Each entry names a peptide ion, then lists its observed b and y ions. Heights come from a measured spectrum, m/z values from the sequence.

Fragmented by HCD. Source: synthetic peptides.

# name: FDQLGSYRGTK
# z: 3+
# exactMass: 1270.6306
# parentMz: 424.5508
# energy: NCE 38
(881.48,35) y8
(768.40,100) y7
(711.38,20) y6
(624.35,15) y5
(384.70,19) y7^2
(356.19,13) y6^2
(263.10,14) b2
(147.11,41) y1

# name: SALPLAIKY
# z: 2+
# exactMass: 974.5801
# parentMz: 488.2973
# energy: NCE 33
(888.56,1) y8
(817.52,11) y7
(704.43,100) y6
(666.42,1) b7
(607.38,19) y5
(553.33,5) b6
(494.30,27) y4
(482.30,1) b5
(423.26,15) y3
(409.26,9) y7^2
(369.21,2) b4
(352.72,82) y6^2
(310.18,53) y2
(272.16,16) b3
(182.08,13) y1
(159.08,54) b2

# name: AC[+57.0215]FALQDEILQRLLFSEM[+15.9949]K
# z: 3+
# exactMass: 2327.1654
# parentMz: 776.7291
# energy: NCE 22
(1049.06,100) y17^2
(975.52,53) y16^2
(940.00,36) y15^2
(883.46,38) y14^2
(883.46,38) y7
(836.45,3) b14^2
(819.43,17) y13^2
(806.35,1) b7
(779.91,2) b13^2
(770.38,2) y6
(761.92,5) y12^2
(723.36,3) b12^2
(697.40,2) y11^2
(691.32,3) b6
(657.29,4) y5
(640.86,6) y10^2
(584.31,4) y9^2
(563.26,11) b5
(520.28,2) y8^2
(510.22,1) y4
(450.18,19) b4
(379.14,23) b3
(294.15,2) y2
(232.08,73) b2
(147.11,1) y1

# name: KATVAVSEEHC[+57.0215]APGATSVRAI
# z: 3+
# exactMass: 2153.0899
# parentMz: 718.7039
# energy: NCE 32
(1368.67,1) y13
(1283.60,1) b12
(1239.63,4) y12
(1102.57,18) y11
(1052.54,3) b10
(1013.50,14) y20^2
(977.99,17) y19^2
(942.54,29) y10
(927.46,8) y18^2
(915.48,9) b9
(877.93,24) y17^2
(871.50,100) y9
(842.41,11) y16^2
(792.88,15) y15^2
(786.44,3) b8
(774.45,13) y8
(754.86,1) b15^2
(749.36,2) y14^2
(717.43,5) y7
(690.83,1) b13^2
(684.84,4) y13^2
(657.39,2) b7
(646.39,8) y6
(642.31,18) b12^2
(620.32,12) y12^2
(606.79,26) b11^2
(570.36,6) b6
(545.34,5) y5
(526.77,20) b10^2
(471.77,1) y10^2
(471.29,4) b5
(458.31,2) y4
(436.25,18) y9^2
(400.26,6) b4
(359.24,3) y3
(301.19,5) b3
(203.14,1) y2
(200.14,15) b2
(132.10,1) y1

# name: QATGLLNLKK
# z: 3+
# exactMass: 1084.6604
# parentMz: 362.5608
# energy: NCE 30
(785.52,19) y7
(728.50,10) y6
(615.42,75) y5
(502.33,100) y4
(479.31,6) y9^2
(471.26,9) b5
(470.28,11) b9^2
(443.79,50) y8^2
(393.27,86) y7^2
(388.29,35) y3
(364.76,29) y6^2
(358.17,7) b4
(308.21,40) y5^2
(275.21,39) y2
(251.67,13) y4^2
(200.10,6) b2
(194.65,3) y3^2
(147.11,29) y1

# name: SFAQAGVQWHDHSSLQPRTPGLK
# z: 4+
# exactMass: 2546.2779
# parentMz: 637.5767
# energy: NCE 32
(1320.74,4) y12
(1183.68,5) y11
(1057.55,28) y19^2
(1022.03,20) y18^2
(943.98,15) y16^2
(896.53,8) y8
(879.96,30) y15^2
(786.92,31) y14^2
(771.73,32) y21^3
(768.47,32) y7
(748.05,13) y20^3
(718.39,18) y13^2
(705.37,100) y19^3
(681.69,74) y18^3
(662.68,14) y17^3
(660.87,21) y12^2
(629.66,8) y16^3
(592.34,9) y11^2
(586.97,8) y15^3
(548.83,4) y10^2
(524.95,6) y14^3
(505.24,5) b5
(434.20,7) b4
(414.27,4) y4
(306.14,24) b3
(260.20,3) y2
(235.11,89) b2
(147.11,26) y1

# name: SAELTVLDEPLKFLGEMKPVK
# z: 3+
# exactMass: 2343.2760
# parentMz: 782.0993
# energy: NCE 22
(1093.61,19) y19^2
(1029.09,33) y18^2
(972.55,100) y17^2
(922.02,53) y16^2
(901.52,8) y8
(872.49,83) y15^2
(815.95,42) y14^2
(788.43,34) y7
(758.43,10) y13^2
(731.41,7) y6
(714.40,12) b7
(648.86,10) b12^2
(601.32,12) b6
(502.25,18) b5
(401.20,32) b4
(343.23,9) y3
(288.12,51) b3
(159.08,28) b2
(147.11,8) y1

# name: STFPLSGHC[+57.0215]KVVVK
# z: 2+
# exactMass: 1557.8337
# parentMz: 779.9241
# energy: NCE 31
(1412.74,6) b13
(1370.76,2) y12
(1313.67,10) b12
(1223.69,36) y11
(1214.60,5) b11
(1126.64,9) y10
(1115.53,4) b10
(1013.56,21) y9
(987.44,2) b9
(926.52,14) y8
(869.50,4) y7
(827.40,2) b8
(736.41,4) y13^2
(732.44,5) y6
(706.87,4) b13^2
(685.88,30) y12^2
(657.34,5) b12^2
(612.35,100) y11^2
(607.80,7) b11^2
(563.82,7) y10^2
(507.28,8) y9^2
(444.32,4) y4
(433.21,4) b4
(345.25,10) y3
(336.16,2) b3
(246.18,18) y2
(189.09,9) b2
(147.11,17) y1

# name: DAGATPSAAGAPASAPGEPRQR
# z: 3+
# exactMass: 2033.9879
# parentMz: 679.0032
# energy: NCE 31
(1165.61,1) y11
(924.97,4) y20^2
(896.46,4) y19^2
(860.94,16) y18^2
(839.45,3) y7
(810.42,100) y17^2
(761.89,11) y16^2
(718.37,9) y15^2
(682.86,11) y14^2
(647.34,12) y13^2
(618.83,1) y12^2
(583.31,9) y11^2
(556.33,4) y4
(420.23,1) y7^2
(416.18,9) b5
(315.13,10) b4
(244.09,13) b3
(187.07,3) b2
(175.12,1) y1

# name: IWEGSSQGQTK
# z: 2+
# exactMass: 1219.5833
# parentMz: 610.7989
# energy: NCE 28
(1107.51,16) y10
(921.43,100) y9
(792.38,57) y8
(735.36,21) y7
(648.33,7) y6
(554.26,22) y10^2
(433.24,6) y4
(429.21,10) b3
(376.22,4) y3
(300.17,57) b2
(248.16,5) y2
(147.11,8) y1

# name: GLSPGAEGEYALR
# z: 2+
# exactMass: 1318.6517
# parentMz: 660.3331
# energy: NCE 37
(1149.55,7) y11
(1062.52,46) y10
(965.47,100) y9
(908.45,37) y8
(837.41,40) y7
(708.37,61) y6
(651.35,7) y5
(575.28,1) y11^2
(531.76,40) y10^2
(522.30,22) y4
(359.24,7) y3
(288.20,5) y2
(258.14,7) b3
(175.12,16) y1
(171.11,24) b2

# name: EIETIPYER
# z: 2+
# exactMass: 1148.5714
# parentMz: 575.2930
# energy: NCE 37
(907.45,32) y7
(778.41,25) y6
(677.36,13) y5
(564.28,100) y4
(473.22,1) b4
(467.22,4) y3
(372.18,2) b3
(339.18,1) y5^2
(304.16,3) y2
(282.64,6) y4^2
(243.13,9) b2
(175.12,15) y1

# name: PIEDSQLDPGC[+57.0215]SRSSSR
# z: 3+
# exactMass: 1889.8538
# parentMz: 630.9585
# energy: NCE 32
(993.45,3) y9
(898.42,5) b8
(897.41,7) y16^2
(896.40,1) y8
(840.87,23) y15^2
(783.39,1) b7
(776.34,9) y14^2
(718.83,10) y13^2
(675.31,2) y12^2
(670.30,1) b6
(611.29,3) y11^2
(554.74,2) y10^2
(542.25,1) b5
(497.23,100) y9^2
(455.21,4) b4
(436.22,1) y4
(340.19,4) b3
(211.14,8) b2
(175.12,2) y1

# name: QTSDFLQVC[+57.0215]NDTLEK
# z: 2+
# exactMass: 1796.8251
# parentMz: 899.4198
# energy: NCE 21
(1669.77,1) y14
(1651.73,4) b14
(1568.73,16) y13
(1522.68,2) b13
(1481.69,7) y12
(1409.60,1) b12
(1366.67,11) y11
(1308.55,3) b11
(1219.60,36) y10
(1193.53,2) b10
(1106.51,74) y9
(1079.48,3) b9
(978.46,74) y8
(919.45,16) b8
(879.39,100) y7
(835.39,4) y14^2
(820.38,15) b7
(784.87,7) y13^2
(741.35,1) y12^2
(719.36,15) y6
(692.33,19) b6
(683.84,5) y11^2
(610.30,3) y10^2
(605.31,6) y5
(579.24,14) b5
(553.76,1) y9^2
(490.29,11) y4
(432.17,8) b4
(389.24,7) y3
(317.15,2) b3
(276.16,12) y2
(230.11,17) b2
(147.11,10) y1